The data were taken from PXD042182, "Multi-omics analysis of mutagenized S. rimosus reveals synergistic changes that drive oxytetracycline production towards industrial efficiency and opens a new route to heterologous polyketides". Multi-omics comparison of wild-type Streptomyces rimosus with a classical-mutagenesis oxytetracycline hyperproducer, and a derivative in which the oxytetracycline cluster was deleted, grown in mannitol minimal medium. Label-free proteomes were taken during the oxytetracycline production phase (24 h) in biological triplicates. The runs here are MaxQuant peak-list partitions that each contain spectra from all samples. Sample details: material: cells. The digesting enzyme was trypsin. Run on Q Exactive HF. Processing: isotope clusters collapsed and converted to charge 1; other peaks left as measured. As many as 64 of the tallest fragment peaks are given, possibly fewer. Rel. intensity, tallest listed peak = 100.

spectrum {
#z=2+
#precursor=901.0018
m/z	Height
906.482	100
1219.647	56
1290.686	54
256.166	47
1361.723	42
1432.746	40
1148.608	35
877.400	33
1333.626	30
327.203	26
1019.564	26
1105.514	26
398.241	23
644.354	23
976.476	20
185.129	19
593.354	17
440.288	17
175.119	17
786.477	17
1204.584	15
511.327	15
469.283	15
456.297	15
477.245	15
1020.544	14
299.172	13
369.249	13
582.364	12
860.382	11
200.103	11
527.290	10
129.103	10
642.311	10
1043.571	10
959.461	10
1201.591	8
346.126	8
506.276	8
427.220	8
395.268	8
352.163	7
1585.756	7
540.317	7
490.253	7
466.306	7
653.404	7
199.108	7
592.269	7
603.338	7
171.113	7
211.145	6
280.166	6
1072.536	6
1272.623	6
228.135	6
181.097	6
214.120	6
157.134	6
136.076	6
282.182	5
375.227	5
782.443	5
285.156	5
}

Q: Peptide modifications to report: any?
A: No, none.

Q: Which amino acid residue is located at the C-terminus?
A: R (arginine).

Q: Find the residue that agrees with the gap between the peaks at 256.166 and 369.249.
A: The gap amounts to 113.083; the matching residue is leucine or isoleucine (L/I) at residue mass 113.084.

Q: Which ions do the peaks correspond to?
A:
175.119  y1
456.297  y4
593.354  y5
906.482  y8
1019.564  y9
1148.608  y10
1219.647  y11
1290.686  y12
1361.723  y13
1432.746  y14
185.129  b2
256.166  b3
369.249  b4
440.288  b5
511.327  b6
582.364  b7
653.404  b8
782.443  b9
157.134  a2
211.145  internal-LP
214.120  internal-AAA
282.182  internal-PLA
285.156  internal-AAAA
327.203  internal-ALAA
427.220  internal-ELPS
477.245  internal-EHPL

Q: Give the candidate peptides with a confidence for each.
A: ALALAAAAELPSEHPLAR (99%)